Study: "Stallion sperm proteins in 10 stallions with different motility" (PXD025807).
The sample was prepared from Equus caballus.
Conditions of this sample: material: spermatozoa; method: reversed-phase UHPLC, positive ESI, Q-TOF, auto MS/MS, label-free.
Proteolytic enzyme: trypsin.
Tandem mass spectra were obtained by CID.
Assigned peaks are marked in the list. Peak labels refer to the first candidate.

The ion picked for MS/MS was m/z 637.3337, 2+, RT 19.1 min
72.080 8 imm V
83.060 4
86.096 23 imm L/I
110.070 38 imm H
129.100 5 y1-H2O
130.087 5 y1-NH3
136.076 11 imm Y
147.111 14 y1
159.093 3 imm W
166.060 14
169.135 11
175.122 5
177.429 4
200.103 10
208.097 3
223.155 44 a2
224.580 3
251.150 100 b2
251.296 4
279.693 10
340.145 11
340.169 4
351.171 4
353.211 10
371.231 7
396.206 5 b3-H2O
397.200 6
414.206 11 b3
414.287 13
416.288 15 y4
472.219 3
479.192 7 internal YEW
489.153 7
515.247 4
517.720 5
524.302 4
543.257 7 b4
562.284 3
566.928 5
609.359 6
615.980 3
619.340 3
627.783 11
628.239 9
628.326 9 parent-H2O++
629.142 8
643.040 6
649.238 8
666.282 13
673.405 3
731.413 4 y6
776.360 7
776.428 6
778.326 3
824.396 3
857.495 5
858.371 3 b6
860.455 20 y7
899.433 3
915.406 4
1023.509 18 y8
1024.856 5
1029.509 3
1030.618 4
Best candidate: HLYEWELGVK (98%)
Molecular formula: C61H88N14O16
Precursor error: +2.0 ppm
Intensity explained: 57%
Bond coverage: 5 of 9
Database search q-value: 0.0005
Source protein: Actin related protein T2 (ACTRT2, F7DVW3)
Observed mass: 1272.653 Da